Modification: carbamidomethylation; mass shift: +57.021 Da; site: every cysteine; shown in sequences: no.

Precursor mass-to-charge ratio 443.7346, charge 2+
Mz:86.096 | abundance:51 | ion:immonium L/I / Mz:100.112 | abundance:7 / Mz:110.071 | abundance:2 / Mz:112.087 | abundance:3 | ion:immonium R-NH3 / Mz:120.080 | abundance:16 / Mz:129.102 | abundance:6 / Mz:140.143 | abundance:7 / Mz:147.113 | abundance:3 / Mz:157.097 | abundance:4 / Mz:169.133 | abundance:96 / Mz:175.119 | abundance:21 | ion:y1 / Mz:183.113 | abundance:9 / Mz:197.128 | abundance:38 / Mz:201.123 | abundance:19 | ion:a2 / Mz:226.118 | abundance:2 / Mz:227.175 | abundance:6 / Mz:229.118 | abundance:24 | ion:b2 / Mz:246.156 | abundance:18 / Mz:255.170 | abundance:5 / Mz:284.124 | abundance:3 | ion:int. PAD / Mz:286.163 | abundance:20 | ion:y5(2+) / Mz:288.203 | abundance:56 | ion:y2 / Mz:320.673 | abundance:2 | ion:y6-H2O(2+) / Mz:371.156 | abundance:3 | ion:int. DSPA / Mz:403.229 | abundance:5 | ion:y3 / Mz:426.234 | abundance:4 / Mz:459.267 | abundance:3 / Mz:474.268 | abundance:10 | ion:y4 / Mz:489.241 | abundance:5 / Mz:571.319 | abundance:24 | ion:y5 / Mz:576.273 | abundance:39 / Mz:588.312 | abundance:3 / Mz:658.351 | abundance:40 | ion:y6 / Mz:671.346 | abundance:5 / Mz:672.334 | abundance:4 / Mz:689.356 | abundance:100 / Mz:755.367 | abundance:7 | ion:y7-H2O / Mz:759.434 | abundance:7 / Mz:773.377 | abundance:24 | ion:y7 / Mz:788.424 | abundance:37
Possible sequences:
#1 IDSPADLR: 99%
Molecular formula: C37H63N11O14
Precursor error: -1.1 ppm
Matched intensity: 42%
Cleavages seen: 7 of 7
Protein: 1-deoxy-D-xylulose-5-phosphate synthase (dxs, A0A2A6EHL3)
Taxon: Prevotella intermedia
Precursor neutral mass: 885.455 Da
Order taken from the database: none

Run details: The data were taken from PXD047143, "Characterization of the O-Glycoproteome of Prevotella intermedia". Species of origin: Prevotella intermedia ATCC 25611 = DSM 20706. Experimental condition: strain: ATCC 25611. The protease used was trypsin. Analysis was carried out on Orbitrap Fusion Lumos.